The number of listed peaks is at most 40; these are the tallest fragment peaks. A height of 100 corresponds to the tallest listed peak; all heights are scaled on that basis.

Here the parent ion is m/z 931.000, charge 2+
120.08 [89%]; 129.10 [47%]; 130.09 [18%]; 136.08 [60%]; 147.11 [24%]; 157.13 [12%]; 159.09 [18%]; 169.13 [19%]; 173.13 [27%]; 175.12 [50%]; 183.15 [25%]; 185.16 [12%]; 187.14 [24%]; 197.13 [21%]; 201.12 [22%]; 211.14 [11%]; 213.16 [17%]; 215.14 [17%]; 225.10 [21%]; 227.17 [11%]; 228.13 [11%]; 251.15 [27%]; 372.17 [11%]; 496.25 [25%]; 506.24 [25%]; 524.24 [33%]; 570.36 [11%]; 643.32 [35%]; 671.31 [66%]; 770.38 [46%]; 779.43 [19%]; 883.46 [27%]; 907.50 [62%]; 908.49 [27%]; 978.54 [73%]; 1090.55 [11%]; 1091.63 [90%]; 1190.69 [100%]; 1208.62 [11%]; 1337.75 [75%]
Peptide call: DALSHFVIAGAVTGSLFR
Confidence in the match: 90%
Mods: none | Intensity explained: 70% | Bonds covered: 7 of 17 | Protein's organism: Homo sapiens | Order not shown by the fragments: D1-H5, G10-A11, V12-F17
Fragment matches:
120.08 [89%] <F immonium>; 129.10 [47%] <n/a>; 130.09 [18%] <n/a>; 136.08 [60%] <n/a>; 147.11 [24%] <n/a>; 157.13 [12%] <n/a>; 159.09 [18%] <n/a>; 169.13 [19%] <n/a>; 173.13 [27%] <LS-CO internal>; 175.12 [50%] <y(1)>; 183.15 [25%] <n/a>; 185.16 [12%] <VI-CO internal>; 187.14 [24%] <n/a>; 197.13 [21%] <n/a>; 201.12 [22%] <LS internal>; 211.14 [11%] <n/a>; 213.16 [17%] <VI internal>; 215.14 [17%] <n/a>; 225.10 [21%] <SH internal>; 227.17 [11%] <n/a>; 228.13 [11%] <GAV internal>; 251.15 [27%] <n/a>; 372.17 [11%] <SHF internal>; 496.25 [25%] <a(5)>; 506.24 [25%] <b(5)-H2O>; 524.24 [33%] <b(5)>; 570.36 [11%] <n/a>; 643.32 [35%] <a(6)>; 671.31 [66%] <b(6)>; 770.38 [46%] <b(7)>; 779.43 [19%] <y(7)>; 883.46 [27%] <b(8)>; 907.50 [62%] <y(9)>; 908.49 [27%] <n/a>; 978.54 [73%] <y(10)>; 1090.55 [11%] <n/a>; 1091.63 [90%] <y(11)>; 1190.69 [100%] <y(12)>; 1208.62 [11%] <n/a>; 1337.75 [75%] <y(13)>

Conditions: Derived from Homo sapiens. Conditions of this sample: run type: fraction series; strain: HEK293; material: cells; dose: 250 µg peptide; fraction: 06. Protease used: trypsin. The technique used to fragment the peptides was HCD.